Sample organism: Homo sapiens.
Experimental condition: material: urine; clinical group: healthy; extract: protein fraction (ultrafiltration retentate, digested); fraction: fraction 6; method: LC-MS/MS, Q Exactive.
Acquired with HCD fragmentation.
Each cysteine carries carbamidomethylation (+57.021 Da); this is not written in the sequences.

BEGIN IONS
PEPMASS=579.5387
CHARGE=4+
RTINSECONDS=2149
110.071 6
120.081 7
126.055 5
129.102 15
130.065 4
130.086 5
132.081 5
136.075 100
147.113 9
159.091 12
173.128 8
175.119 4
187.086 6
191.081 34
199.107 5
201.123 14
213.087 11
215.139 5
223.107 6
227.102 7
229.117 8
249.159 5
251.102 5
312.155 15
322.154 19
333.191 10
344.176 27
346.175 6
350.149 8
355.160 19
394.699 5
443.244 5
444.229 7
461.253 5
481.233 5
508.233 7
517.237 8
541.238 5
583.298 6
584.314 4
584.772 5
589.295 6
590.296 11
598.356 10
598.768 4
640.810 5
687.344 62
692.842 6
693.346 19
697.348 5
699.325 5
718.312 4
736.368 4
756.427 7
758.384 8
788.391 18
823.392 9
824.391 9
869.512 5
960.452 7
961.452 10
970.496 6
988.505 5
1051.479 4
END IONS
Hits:
* QSNNKYAASSYLSLTPEQWK - 0.90
Formula: C103H155N27O34
Error: +1.2 ppm
Explained intensity: 57%
Bonds covered: 8 of 19
Order taken from the database: Q1-S10, Y11-L12, S13-L14
Labelled peaks: y1+ (147.113) | y2+ (333.191) | y3+ (461.253) | y4+ (590.296) | y5+ (687.344) | y5++ (344.176) | y6+ (788.391) | y6++ (394.699) | y8+ (988.505) | b10+ (1051.479) | y1-H2O+ (129.102) | y1-NH3+ (130.086) | y8-H2O+ (970.496) | b6-NH3+ (718.312) | b10-H2O++ (517.237) | b11-H2O++ (598.768) | b13-NH3++ (699.325) | int(LS-CO) (173.128) | int(TP) (199.107) | int(LS) (201.123) | int(LT) (215.139) | int(SY-CO) (223.107) | int(PE) (227.102) | int(SY) (251.102) | int(PEQ) (355.160) | int(PEQW) (541.238) | immonium Y (136.075) | immonium W (159.091)